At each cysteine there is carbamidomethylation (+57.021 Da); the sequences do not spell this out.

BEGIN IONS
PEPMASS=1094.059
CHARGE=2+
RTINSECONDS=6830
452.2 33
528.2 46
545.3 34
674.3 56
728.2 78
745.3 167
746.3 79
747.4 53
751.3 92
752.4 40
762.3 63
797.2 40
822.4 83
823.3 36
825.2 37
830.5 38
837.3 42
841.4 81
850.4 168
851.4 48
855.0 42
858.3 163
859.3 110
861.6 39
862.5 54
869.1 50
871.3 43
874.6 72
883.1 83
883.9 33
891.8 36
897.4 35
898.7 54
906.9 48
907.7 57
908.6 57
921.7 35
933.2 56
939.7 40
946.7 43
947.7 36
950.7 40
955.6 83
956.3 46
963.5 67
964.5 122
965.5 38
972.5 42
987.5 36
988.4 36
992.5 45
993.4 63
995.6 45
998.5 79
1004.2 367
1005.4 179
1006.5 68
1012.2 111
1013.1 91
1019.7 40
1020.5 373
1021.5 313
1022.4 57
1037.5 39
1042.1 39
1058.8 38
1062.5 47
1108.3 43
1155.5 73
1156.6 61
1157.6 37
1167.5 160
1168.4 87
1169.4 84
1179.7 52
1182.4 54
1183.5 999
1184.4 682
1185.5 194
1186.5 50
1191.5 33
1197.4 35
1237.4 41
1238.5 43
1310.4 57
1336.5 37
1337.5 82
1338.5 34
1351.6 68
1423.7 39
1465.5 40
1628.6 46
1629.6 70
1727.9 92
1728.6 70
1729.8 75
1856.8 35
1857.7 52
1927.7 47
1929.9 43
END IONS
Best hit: GR(+10.01)LDNGQVGLYPANYVEAIQ [0.99]
Cleavages seen: 10 of 19
Protein match: Protein kinase C and casein kinase substrate in neurons protein 2 (PACSIN2, Q9UNF0)
Order taken from the database: G1-D4, N5-Q7, G9-L10, P12-A13, N14-Y15, I19-Q20
What each peak is: 452.2 [b4], 751.3 [b7], 752.4 [b7 M+1], 822.4 [a8], 850.4 [b8], 851.4 [b8 M+1], 955.6 [b18-H2O^2], 964.5 [b18^2], 992.5 [a10], 1004.2 [y9], 1005.4 [y9 M+1], 1020.5 [b10], 1155.5 [a11], 1167.5 [y10], 1168.4 [y10 M+1], 1183.5 [b11], 1184.4 [b11 M+1], 1337.5 [y12], 1338.5 [y12 M+1], 1351.6 [b13], 1628.6 [b15], 1727.9 [b16], 1856.8 [b17]

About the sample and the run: Taxonomy: Homo sapiens. The sample: strain: RPE-1; material: cell lysate; extract: GFP nanotrap immunoprecipitation; silac channels: GFP (light), GFP-SNX3 (medium), GFP-SNX12 (heavy). Digestion enzyme: trypsin. Note that the data were acquired on LTQ Orbitrap Velos with CID fragmentation. The fragment scans are low resolution (about ±0.5 m/z).